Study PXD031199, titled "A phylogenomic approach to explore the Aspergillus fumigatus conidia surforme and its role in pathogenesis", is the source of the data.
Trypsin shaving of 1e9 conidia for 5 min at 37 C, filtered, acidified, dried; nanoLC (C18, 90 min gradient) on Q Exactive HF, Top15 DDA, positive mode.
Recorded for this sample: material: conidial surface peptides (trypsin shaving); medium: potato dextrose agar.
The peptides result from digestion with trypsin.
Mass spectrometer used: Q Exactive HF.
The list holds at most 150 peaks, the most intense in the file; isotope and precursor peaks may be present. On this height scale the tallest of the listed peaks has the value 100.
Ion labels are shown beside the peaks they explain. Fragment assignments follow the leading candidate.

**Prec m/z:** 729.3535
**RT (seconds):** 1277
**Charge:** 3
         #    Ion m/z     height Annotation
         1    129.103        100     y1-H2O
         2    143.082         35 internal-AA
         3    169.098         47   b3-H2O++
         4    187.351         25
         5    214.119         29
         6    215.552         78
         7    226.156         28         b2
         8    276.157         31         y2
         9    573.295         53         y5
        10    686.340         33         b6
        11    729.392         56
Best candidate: KPEETTPAANTEESKPAEEK
Probability: 60%
Competing matches: none
Precursor neutral mass: 2185.039 Da